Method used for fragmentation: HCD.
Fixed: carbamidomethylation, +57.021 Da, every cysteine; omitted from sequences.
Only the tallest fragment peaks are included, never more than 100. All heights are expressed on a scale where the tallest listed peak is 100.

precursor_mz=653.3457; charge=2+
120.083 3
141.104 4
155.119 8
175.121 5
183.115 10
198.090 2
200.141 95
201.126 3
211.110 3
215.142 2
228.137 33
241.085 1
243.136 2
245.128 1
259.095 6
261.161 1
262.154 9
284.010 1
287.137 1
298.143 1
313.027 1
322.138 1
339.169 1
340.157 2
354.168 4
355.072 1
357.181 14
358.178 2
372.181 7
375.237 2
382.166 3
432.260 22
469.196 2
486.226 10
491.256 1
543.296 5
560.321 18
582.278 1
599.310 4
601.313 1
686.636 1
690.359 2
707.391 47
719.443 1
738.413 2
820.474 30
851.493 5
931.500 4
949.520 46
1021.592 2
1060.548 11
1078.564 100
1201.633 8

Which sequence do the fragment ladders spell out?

The neutral mass calculated from the precursor m/z 653.3457 and charge 2+ is 1304.677 Da.

For the y series, read from the C-terminus and start from water plus a proton (19.018):
y1 175.121: +156.103 = R
y2 262.154: +87.033 = S
y3 375.237: +113.083 = L/I
y4 432.260: +57.023 = G
y5 560.321: +128.061 = Q
y6 707.391: +147.070 = F
y7 820.474: +113.083 = L/I
y8 949.520: +129.046 = E
y9 1078.564: +129.044 = E
The whole peptide (MH+) lies 227.12 above the last y ion, matching a gap that may be A + R, or L/I + N, or Q + V (this step gives no order)

With a proton (1.007) as the starting point, the b ladder from the N-terminus reads:
b2 228.137: +227.130 = a gap that may be A + R, or L/I + N, or Q + V (this step gives no order)
b3 357.181: +129.044 = E
b4 486.226: +129.045 = E
b5 599.310: +113.084 = L/I

Combined: [227.130 Da]EELFQGLSR. These steps give only the mass of each gap. I and L are not distinguished.

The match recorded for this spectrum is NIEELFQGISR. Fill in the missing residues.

227.130 = NI (calculated 227.127)
The whole peptide comes to 1304.672 Da, against 1304.677 measured.

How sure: very high, 99%
Fragment annotation: 120.083 imm F, 175.121 y1, 183.115 internal-IS-H2O, 200.141 a2, 201.126 internal-IS, 211.110 b2-NH3, 215.142 internal-IE-CO, 228.137 b2, 241.085 internal-EE-H2O, 243.136 internal-IE, 245.128 y2-NH3, 259.095 internal-EE, 261.161 internal-LF, 262.154 y2, 339.169 b3-H2O, 340.157 b3-NH3, 354.168 internal-IEE-H2O, 357.181 b3, 372.181 internal-IEE, 375.237 y3, 432.260 y4, 469.196 b4-NH3, 486.226 b4, 543.296 y5-NH3, 560.321 y5, 582.278 b5-NH3, 599.310 b5, 690.359 y6-NH3, 707.391 y6, 820.474 y7, 949.520 y8, 1060.548 y9-H2O, 1078.564 y9